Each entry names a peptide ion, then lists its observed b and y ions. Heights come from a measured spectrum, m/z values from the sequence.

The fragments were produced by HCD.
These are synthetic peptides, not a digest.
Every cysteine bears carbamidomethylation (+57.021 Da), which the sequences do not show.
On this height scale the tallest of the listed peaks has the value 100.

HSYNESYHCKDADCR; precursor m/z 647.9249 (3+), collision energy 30
175.119	4	y_1
225.098	36	b_2
335.150	100	y_2
382.671	1	y_6²⁺
388.162	4	b_3
450.177	2	y_3
462.687	11	y_7²⁺
502.204	2	b_4
509.704	9	b_8²⁺
521.214	17	y_4
531.216	17	y_8²⁺
589.720	7	b_9²⁺
612.748	4	y_9²⁺
631.247	8	b_5
636.241	25	y_5
653.767	6	b_10²⁺
656.264	11	y_10²⁺
711.281	4	b_11²⁺
718.279	5	b_6
720.785	3	y_11²⁺
764.336	16	y_6
777.807	9	y_12²⁺
804.313	46	b_13²⁺
859.338	37	y_13²⁺
881.342	14	b_7
884.328	2	b_14²⁺
902.854	62	y_14²⁺
924.366	25	y_7
1018.401	5	b_8
1061.425	8	y_8
1178.432	1	b_9

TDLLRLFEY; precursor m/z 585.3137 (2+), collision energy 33
182.081	80	y_1
217.082	63	b_2
311.124	5	y_2
330.166	17	b_3
356.721	5	b_6²⁺
443.250	3	b_4
599.351	40	b_5
712.435	40	b_6
727.377	43	y_5
840.461	68	y_6
859.504	62	b_7
953.545	100	y_7
988.546	83	b_8
1068.572	28	y_8

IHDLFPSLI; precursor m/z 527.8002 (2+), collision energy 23
132.102	76	y_1
245.186	46	y_2
251.150	5	b_2
313.668	1	b_5²⁺
332.218	4	y_3
362.195	8	b_6²⁺
366.177	7	b_3
405.711	14	b_7²⁺
429.271	55	y_4
462.253	15	b_8²⁺
479.261	15	b_4
576.339	4	y_5
626.330	100	b_5
723.382	6	b_6
810.414	80	b_7
923.499	93	b_8

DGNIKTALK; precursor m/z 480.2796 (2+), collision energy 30
147.113	100	y_1
173.056	8	b_2
260.197	17	y_2
287.099	40	b_3
331.234	7	y_3
394.255	18	y_7²⁺
400.183	11	b_4
422.766	34	y_8²⁺
432.282	21	y_4
528.278	3	b_5
560.377	39	y_5
629.325	6	b_6
673.461	17	y_6
700.362	34	b_7
787.504	2	y_7
813.446	16	b_8

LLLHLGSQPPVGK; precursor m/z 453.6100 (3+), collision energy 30
147.113	3	y_1
200.631	1	y_4²⁺
204.134	20	y_2
227.175	14	b_2
249.158	26	y_5²⁺
303.203	5	y_3
313.187	1	y_6²⁺
400.255	33	y_4
431.761	1	b_8²⁺
477.318	12	b_4
480.287	2	b_9²⁺
497.308	100	y_5
510.285	27	y_10²⁺
566.827	16	y_11²⁺
590.402	6	b_5
623.369	11	y_12²⁺
647.424	6	b_6
712.399	3	y_7
734.456	8	b_7
769.420	19	y_8
862.515	8	b_8
882.504	21	y_9
1019.563	2	y_10

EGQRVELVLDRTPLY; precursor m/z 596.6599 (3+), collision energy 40
182.081	93	y_1
187.071	2	b_2
285.653	1	b_5²⁺
295.165	7	y_2
315.130	2	b_3
350.175	4	b_6²⁺
392.218	23	y_3
406.717	3	b_7²⁺
471.231	14	b_4
493.266	5	y_4
570.299	17	b_5
648.357	38	b_11²⁺
649.367	28	y_5
698.881	15	b_12²⁺
699.342	100	b_6
737.425	2	y_12²⁺
747.407	5	b_13²⁺
764.394	53	y_6
801.454	2	y_13²⁺
803.949	11	b_14²⁺
812.426	63	b_7
829.965	2	y_14²⁺
877.478	85	y_7
911.495	21	b_8
976.546	17	y_8
1024.579	3	b_9
1089.630	4	y_9
1139.605	10	b_10
1218.673	1	y_10

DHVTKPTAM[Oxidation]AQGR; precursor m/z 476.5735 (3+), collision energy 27
175.119	2	y_1
232.140	2	y_2
253.093	100	b_2
289.639	2	y_5²⁺
339.682	4	b_6²⁺
352.162	25	b_3
360.199	5	y_3
390.206	3	b_7²⁺
424.208	23	y_8²⁺
425.725	2	b_8²⁺
431.236	16	y_4
453.209	4	b_4
488.256	15	y_9²⁺
499.242	2	b_9²⁺
538.779	34	y_10²⁺
578.271	11	y_5
581.304	3	b_5
588.314	61	y_11²⁺
649.309	10	y_6
750.356	5	y_7
847.409	47	y_8

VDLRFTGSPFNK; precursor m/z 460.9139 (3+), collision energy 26
147.113	3	y_1
215.103	9	b_2
253.142	10	y_4²⁺
261.156	8	y_2
296.658	2	y_5²⁺
328.187	1	b_3
408.224	3	y_3
484.288	1	b_4
505.277	19	y_4
527.277	4	y_9²⁺
583.819	56	y_10²⁺
592.309	3	y_5
641.333	100	y_11²⁺
649.330	8	y_6
732.404	1	b_6
750.378	1	y_7
789.425	4	b_7
876.457	5	b_8

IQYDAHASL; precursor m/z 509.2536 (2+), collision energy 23
132.102	2	y_1
219.134	4	y_2
242.150	60	b_2
290.171	1	y_3
364.672	2	b_6²⁺
400.190	4	b_7²⁺
405.213	3	b_3
427.230	3	y_4
443.706	18	b_8²⁺
452.712	14	y_8²⁺
498.267	7	y_5
520.240	1	b_4
613.294	9	y_6
728.336	2	b_6
776.357	100	y_7
799.373	3	b_7
886.405	3	b_8
904.416	13	y_8

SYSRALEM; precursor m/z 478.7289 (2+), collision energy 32
150.058	57	y_1
251.103	8	b_2
279.101	2	y_2
494.236	10	b_4
565.273	20	b_5
619.323	5	y_5
678.357	33	b_6
706.355	100	y_6
807.400	43	b_7
869.419	7	y_7

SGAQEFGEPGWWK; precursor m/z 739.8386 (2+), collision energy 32
145.061	19	b_2
147.113	9	y_1
216.098	26	b_3
333.192	33	y_2
344.156	15	b_4
473.199	10	b_5
519.271	8	y_3
568.264	3	y_9²⁺
576.293	6	y_4
620.267	2	b_6
673.346	100	y_5
677.289	1	b_7
802.388	4	y_6
806.332	2	b_8
859.410	32	y_7
1006.478	34	y_8
1135.521	19	y_9
1263.579	2	y_10

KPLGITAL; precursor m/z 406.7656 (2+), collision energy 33
132.102	100	y_1
203.139	34	y_2
226.155	14	b_2
305.700	2	b_6²⁺
339.239	16	b_3
396.261	24	b_4
509.345	40	b_5
610.392	43	b_6
681.429	50	b_7